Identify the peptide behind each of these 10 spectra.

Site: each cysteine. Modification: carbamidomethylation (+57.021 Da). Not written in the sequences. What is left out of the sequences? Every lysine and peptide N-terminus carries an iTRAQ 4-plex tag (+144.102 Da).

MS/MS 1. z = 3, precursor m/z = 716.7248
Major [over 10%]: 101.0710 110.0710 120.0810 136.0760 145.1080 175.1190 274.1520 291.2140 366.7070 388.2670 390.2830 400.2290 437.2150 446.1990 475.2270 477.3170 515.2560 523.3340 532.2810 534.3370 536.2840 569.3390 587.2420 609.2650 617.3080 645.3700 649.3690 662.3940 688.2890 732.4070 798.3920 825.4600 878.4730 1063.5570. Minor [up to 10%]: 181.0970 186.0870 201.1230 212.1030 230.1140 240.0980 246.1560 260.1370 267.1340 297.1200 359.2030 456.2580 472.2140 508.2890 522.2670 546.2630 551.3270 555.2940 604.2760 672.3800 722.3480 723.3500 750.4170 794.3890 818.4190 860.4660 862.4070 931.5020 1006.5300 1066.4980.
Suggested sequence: EYVLTQQGFIYQGSVK
Match probability: 99%
Alternative assignments: none
Modifications: only the fixed ones
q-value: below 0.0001
From protein: Protein-glutamine gamma-glutamyltransferase 2 (Tgm2, P21981)
Protein's organism: Mus musculus
Measured neutral mass: 2147.153 Da
Residues the ladder does not order: F9-I10
Fragment matches:
mz,ion
101.0710,Imm-Q
120.0810,Imm-F
136.0760,Imm-Y
145.1080,intact tag
186.0870,internal QG
212.1030,internal TQ-H2O
230.1140,internal TQ
246.1560,a1
274.1520,b1
291.2140,y1
390.2830,y2
437.2150,b2
477.3170,y3
508.2890,a3
534.3370,y4
536.2840,b3
645.3700,y5-NH3
649.3690,b4
662.3940,y5
732.4070,b5-H2O
750.4170,b5
825.4600,y6
860.4660,b6-H2O
878.4730,b6
1006.5300,b7
1063.5570,b8

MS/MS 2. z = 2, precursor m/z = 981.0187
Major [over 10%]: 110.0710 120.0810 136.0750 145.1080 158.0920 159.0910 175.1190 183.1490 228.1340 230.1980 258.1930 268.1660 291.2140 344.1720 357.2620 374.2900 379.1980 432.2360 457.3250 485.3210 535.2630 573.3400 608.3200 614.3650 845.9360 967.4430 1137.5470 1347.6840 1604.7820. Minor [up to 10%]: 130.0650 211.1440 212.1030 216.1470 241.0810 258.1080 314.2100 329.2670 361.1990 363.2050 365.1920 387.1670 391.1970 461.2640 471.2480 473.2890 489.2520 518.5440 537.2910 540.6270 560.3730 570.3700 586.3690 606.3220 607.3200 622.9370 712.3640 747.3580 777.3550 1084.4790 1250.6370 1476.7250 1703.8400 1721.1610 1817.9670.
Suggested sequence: IVQEPLGLGYWEAWR
Match probability: 99%
Alternative assignments: none
Modifications: only the fixed ones
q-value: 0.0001
From protein: Sperm acrosome membrane-associated protein 3 (Spaca3, Q9D9X8)
Protein's organism: Mus musculus
Measured neutral mass: 1960.023 Da
Residues the ladder does not order: G7-L8, G9-Y10, W11-E12
Fragment matches:
mz,ion
136.0750,Imm-Y
145.1080,intact tag
158.0920,y1-NH3
159.0910,Imm-W
175.1190,y1
183.1490,internal PL-CO
211.1440,internal PL
228.1340,internal VQ
230.1980,a1
258.1080,internal QE
258.1930,b1
268.1660,internal PLG
329.2670,a2
344.1720,y2-NH3
357.2620,b2
361.1990,y2
387.1670,internal WEA
391.1970,internal GLGY
432.2360,y3
457.3250,a3
485.3210,b3
586.3690,a4
614.3650,b4
747.3580,y5
967.4430,y7
1137.5470,y9
1250.6370,y10
1347.6840,y11
1476.7250,y12
1604.7820,y13
1703.8400,y14

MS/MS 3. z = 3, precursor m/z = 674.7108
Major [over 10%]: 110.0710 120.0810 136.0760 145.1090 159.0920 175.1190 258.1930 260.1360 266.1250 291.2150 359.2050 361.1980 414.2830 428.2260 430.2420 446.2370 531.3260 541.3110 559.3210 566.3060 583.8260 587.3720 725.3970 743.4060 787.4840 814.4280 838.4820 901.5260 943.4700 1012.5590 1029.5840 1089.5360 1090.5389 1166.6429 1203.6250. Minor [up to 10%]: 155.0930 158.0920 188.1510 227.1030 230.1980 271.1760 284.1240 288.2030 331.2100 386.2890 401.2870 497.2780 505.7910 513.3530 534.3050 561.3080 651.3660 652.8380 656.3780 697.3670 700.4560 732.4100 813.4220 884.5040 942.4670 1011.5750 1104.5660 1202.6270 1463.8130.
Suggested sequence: DVSLPSLHQNSLWLLR
Match probability: 99%
Alternative assignments: none
Modifications: only the fixed ones
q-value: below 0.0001
Measured neutral mass: 2021.111 Da
Residues the ladder does not order: none
Fragment matches:
mz,ion
110.0710,Imm-H
145.1090,intact tag
158.0920,y1-NH3
159.0920,Imm-W
175.1190,y1
260.1360,b1
266.1250,internal HQ
271.1760,y2-NH3
288.2030,y2
331.2100,a2
359.2050,b2
401.2870,y3
428.2260,b3-H2O
446.2370,b3
497.2780,b8^2+
531.3260,a4
541.3110,b4-H2O
559.3210,b4
561.3080,b9^2+
583.8260,y9^2+
587.3720,y4
652.8380,b11-H2O^2+
656.3780,b5
700.4560,y5
725.3970,b6-H2O
732.4100,y12^2+
743.4060,b6
787.4840,y6
838.4820,b7-H2O
884.5040,y7-NH3
901.5260,y7
1011.5750,y8-H2O
1012.5590,y8-NH3
1029.5840,y8
1166.6429,y9
1463.8130,y12

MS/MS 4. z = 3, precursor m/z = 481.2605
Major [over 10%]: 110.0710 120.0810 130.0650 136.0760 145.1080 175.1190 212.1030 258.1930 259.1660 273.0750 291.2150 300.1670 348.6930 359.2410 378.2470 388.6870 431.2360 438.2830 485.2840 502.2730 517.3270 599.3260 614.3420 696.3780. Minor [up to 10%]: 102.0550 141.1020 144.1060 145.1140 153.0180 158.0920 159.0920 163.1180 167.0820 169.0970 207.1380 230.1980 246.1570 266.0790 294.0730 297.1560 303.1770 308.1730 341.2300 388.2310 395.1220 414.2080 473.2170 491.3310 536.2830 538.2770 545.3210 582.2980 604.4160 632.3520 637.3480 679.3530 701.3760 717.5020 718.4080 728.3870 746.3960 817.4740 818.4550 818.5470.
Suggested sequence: ITWSNPPAQGAR
Match probability: 99%
Alternative assignments: none
Modifications: only the fixed ones
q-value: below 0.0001
From protein: Aspartate aminotransferase, cytoplasmic (Got1, P05201)
Protein's organism: Mus musculus
Measured neutral mass: 1440.760 Da
Residues the ladder does not order: none
Fragment matches:
mz,ion
141.1020,internal PA-CO
145.1080,intact tag
158.0920,y1-NH3
159.0920,Imm-W
169.0970,internal PA
175.1190,y1
212.1030,internal NP
230.1980,a1
246.1570,y2
258.1930,b1
297.1560,internal PAQ
300.1670,y6^2+
303.1770,y3
341.2300,b2-H2O
348.6930,y7^2+
359.2410,b2
414.2080,y4-NH3
431.2360,y4
502.2730,y5
517.3270,a3
545.3210,b3
582.2980,y6-NH3
599.3260,y6
614.3420,b4-H2O
632.3520,b4
679.3530,y7-NH3
696.3780,y7
728.3870,b5-H2O
746.3960,b5

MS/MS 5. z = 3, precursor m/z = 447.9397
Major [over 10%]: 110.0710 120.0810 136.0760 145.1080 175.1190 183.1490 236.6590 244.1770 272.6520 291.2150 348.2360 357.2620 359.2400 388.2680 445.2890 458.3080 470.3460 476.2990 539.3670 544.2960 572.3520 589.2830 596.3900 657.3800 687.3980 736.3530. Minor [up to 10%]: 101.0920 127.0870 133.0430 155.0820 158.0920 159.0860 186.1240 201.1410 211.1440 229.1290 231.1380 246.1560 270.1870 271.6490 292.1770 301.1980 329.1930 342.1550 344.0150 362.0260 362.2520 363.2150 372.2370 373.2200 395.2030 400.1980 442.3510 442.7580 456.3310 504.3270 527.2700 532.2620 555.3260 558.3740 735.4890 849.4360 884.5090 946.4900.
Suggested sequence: RQDLLNVLAR
Match probability: 99%
Alternative assignments: none
Modifications: only the fixed ones
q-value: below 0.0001
From protein: PAT complex subunit CCDC47 (Ccdc47, Q9D024)
Protein's organism: Mus musculus
Measured neutral mass: 1340.797 Da
Residues the ladder does not order: R1-D3
Fragment matches:
mz,ion
145.1080,intact tag
158.0920,y1-NH3
175.1190,y1
229.1290,y2-NH3
246.1560,y2
272.6520,b3^2+
329.1930,b4^2+
359.2400,y3
442.7580,b6^2+
458.3080,y4
527.2700,b3-NH3
544.2960,b3
555.3260,y5-NH3
572.3520,y5
657.3800,b4
884.5090,b6

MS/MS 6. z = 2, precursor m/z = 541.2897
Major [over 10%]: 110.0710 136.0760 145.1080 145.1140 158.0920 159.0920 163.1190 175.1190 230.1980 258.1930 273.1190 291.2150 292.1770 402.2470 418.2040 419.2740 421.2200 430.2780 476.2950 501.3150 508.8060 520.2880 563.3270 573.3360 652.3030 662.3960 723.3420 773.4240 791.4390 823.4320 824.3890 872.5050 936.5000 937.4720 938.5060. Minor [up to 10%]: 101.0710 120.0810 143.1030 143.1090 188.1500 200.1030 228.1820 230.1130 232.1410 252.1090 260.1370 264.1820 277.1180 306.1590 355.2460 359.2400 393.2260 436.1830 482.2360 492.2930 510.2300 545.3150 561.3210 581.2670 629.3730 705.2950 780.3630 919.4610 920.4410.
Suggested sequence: LTAAQYDR
Match probability: 99%
Alternative assignments: none
Modifications: only the fixed ones
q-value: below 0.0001
From protein: Periplakin (Ppl, Q9R269)
Protein's organism: Mus musculus
Measured neutral mass: 1080.565 Da
Residues the ladder does not order: Y6-D7
Fragment matches:
mz,ion
101.0710,Imm-Q
136.0760,Imm-Y
145.1080,intact tag
158.0920,y1-NH3
175.1190,y1
230.1980,a1
258.1930,b1
273.1190,y2-NH3
359.2400,b2
430.2780,b3
436.1830,y3-NH3
501.3150,b4
581.2670,y4
629.3730,b5
652.3030,y5
723.3420,y6
824.3890,y7

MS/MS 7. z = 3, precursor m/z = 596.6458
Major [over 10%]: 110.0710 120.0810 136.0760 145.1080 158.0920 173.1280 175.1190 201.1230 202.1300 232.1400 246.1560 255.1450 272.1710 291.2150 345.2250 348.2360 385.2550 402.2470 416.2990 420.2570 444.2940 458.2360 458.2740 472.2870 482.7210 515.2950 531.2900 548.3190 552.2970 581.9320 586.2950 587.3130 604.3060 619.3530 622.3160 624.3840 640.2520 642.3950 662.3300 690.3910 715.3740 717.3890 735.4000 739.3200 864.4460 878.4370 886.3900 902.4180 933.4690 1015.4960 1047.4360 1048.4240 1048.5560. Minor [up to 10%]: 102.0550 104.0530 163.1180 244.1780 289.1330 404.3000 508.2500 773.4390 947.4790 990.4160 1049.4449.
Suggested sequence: STTSTIESFAAQEK
Match probability: 99%
Alternative assignments: none
Modifications: only the fixed ones
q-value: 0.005
From protein: Luc7-like protein 3 (Luc7l3, Q5SUF2)
Protein's organism: Mus musculus
Measured neutral mass: 1786.916 Da
Residues the ladder does not order: T2-T5, S8-F9
Fragment matches:
mz,ion
102.0550,Imm-E
120.0810,Imm-F
145.1080,intact tag
232.1400,b1
291.2150,y1
402.2470,y2-H2O
420.2570,y2
531.2900,y3-NH3
548.3190,y3
604.3060,b5-H2O
619.3530,y4
622.3160,b5
690.3910,y5
717.3890,b6-H2O
735.4000,b6
864.4460,b7
933.4690,b8-H2O

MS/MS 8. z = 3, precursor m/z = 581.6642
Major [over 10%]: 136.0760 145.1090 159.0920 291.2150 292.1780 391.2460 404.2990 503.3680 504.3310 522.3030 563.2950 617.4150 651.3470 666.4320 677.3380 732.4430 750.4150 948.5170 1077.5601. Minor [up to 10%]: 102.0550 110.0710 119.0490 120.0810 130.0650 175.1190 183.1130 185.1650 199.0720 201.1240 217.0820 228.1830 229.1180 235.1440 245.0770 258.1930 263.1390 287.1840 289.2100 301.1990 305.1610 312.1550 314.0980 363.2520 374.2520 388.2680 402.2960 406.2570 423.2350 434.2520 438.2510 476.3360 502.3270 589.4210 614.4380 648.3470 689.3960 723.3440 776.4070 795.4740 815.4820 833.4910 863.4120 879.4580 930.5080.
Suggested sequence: FVILDTDEYVLK
Match probability: 99%
Alternative assignments: none
Modifications: only the fixed ones
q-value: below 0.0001
From protein: EF-hand domain-containing protein 1 (Efhc1, Q9D9T8)
Protein's organism: Mus musculus
Measured neutral mass: 1741.971 Da
Residues the ladder does not order: none
Fragment matches:
mz,ion
102.0550,Imm-E
120.0810,Imm-F
136.0760,Imm-Y
145.1090,intact tag
199.0720,internal DT-H2O
201.1240,internal LD-CO
217.0820,internal DT
229.1180,internal LD
235.1440,internal YV-CO
245.0770,internal DE
263.1390,internal YV
291.2150,y1
292.1780,b1
363.2520,a2
391.2460,b2
404.2990,y2
476.3360,a3
503.3680,y3
504.3310,b3
589.4210,a4
617.4150,b4
666.4320,y4
732.4430,b5
795.4740,y5
815.4820,b6-H2O
833.4910,b6
930.5080,b7-H2O
948.5170,b7
1077.5601,b8

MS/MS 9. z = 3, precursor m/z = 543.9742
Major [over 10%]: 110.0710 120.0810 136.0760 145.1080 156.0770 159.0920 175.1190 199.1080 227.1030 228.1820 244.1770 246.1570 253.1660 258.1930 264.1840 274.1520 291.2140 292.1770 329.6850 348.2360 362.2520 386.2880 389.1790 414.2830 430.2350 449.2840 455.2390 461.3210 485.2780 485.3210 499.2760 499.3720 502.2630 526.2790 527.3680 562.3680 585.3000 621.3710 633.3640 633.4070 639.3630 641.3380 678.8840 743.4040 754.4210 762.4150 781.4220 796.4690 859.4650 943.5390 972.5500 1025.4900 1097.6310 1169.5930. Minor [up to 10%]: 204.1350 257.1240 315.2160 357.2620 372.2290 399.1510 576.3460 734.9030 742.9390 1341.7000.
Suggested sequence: EDLRLPEGDLGK
Match probability: 99%
Alternative assignments: none
Modifications: only the fixed ones
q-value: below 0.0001
From protein: Eukaryotic translation initiation factor 5A-1 (Eif5a, P63242)
Protein's organism: Mus musculus
Measured neutral mass: 1628.901 Da
Residues the ladder does not order: none
Fragment matches:
mz,ion
145.1080,intact tag
246.1570,a1
274.1520,b1
291.2140,y1
329.6850,b4^2+
348.2360,y2
389.1790,b2
399.1510,internal PEGD
430.2350,y7^2+
461.3210,y3
499.2760,b7^2+
502.2630,b3
576.3460,y4
585.3000,b9^2+
621.3710,y10^2+
633.3640,y5
641.3380,b4-NH3
678.8840,y11^2+
754.4210,b5-NH3
762.4150,y6
859.4650,y7
972.5500,y8
1169.5930,b9

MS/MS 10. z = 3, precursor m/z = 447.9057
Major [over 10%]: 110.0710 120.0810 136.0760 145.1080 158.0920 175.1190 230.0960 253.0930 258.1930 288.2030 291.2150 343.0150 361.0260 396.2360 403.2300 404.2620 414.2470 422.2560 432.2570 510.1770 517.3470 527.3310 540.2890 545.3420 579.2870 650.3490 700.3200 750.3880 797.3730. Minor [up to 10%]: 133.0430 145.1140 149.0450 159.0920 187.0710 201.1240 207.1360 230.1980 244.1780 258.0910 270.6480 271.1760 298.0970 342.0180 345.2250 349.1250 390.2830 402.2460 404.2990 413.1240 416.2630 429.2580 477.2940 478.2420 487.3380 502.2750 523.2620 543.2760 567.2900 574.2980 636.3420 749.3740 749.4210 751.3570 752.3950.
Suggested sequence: LSSIPCHDIR
Match probability: 99%
Alternative assignments: none
Modifications: only the fixed ones
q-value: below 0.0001
From protein: Sphingosine-1-phosphate phosphatase 1 (Sgpp1, Q9JI99)
Protein's organism: Mus musculus
Measured neutral mass: 1340.695 Da
Residues the ladder does not order: none
Fragment matches:
mz,ion
110.0710,Imm-H
133.0430,Imm-C(cam)
145.1080,intact tag
158.0920,y1-NH3
175.1190,y1
201.1240,internal SI
230.0960,internal PC-CO
230.1980,a1
253.0930,internal HD
258.0910,internal PC
258.1930,b1
270.6480,y4^2+
271.1760,y2-NH3
288.2030,y2
298.0970,internal CH
345.2250,b2
403.2300,y3
404.2620,a3
413.1240,internal CHD
414.2470,b3-H2O
432.2570,b3
510.1770,internal PCHD
517.3470,a4
523.2620,y4-NH3
527.3310,b4-H2O
540.2890,y4
545.3420,b4
700.3200,y5
797.3730,y6

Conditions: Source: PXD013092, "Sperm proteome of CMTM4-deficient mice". Species of origin: Mus musculus. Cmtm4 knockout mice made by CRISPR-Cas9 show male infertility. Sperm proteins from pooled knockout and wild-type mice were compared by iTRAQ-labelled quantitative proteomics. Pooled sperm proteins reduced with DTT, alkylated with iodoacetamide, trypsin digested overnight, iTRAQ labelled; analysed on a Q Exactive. Conditions of this sample: material: sperm; itraq mix: Cmtm4 knockout and wild type. Enzyme: trypsin. The experiment used Q Exactive as its mass spectrometer.